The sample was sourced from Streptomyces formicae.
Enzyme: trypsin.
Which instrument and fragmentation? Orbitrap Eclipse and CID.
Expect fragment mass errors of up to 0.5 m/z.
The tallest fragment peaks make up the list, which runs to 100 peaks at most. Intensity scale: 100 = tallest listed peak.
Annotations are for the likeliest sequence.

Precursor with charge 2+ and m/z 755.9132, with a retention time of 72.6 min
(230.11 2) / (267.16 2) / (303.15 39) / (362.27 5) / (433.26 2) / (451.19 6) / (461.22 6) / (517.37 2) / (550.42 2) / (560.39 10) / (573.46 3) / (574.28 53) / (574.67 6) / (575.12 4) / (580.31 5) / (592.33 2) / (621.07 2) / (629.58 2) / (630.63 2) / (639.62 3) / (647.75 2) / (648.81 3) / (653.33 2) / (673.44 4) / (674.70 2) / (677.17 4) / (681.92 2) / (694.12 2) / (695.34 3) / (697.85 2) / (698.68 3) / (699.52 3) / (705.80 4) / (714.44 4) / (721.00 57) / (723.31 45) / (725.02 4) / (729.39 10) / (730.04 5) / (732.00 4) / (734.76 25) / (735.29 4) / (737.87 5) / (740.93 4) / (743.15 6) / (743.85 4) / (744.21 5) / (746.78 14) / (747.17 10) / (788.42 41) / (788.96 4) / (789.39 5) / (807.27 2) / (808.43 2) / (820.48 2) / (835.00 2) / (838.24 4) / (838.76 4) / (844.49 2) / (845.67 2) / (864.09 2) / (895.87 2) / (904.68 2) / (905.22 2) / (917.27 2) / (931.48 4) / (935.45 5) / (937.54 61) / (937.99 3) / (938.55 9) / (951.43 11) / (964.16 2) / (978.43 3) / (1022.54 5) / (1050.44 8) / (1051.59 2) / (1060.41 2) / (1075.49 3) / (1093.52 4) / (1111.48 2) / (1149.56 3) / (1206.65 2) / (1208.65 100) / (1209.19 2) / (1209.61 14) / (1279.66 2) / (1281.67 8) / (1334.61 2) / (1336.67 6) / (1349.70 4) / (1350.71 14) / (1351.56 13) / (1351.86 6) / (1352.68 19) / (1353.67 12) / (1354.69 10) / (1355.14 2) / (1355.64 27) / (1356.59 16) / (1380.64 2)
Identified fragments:
mz,ion
303.15,y2 +QR
723.31,y6
951.43,y8 +LD
1050.44,y9 +V
1149.56,y10 +V
461.22,b2 +(+304.21)-GV
560.39,b3 +V
673.44,b4 +L
788.42,b5 +D
935.45,b6 +F
1022.54,b7 +S
1093.52,b8 +A
1208.65,b9 +D
1336.67,b10 +Q
1075.49,b8-H2O
433.26,a2
746.78,precursor-H2O++
1051.59,y9 iso1
Interpretation: (+304.21)-GVVLDFSADQR
Match confidence: almost certain
Calculated monoisotopic mass: 1509.8112 Da
Precursor mass error: +0.4 ppm
Matched intensity: 36%
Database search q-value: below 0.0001
From protein: Salicylate hydroxylase (KY5_7511, A0A291QLF0)
Protein positions: 434-444
Organism: Streptomyces formicae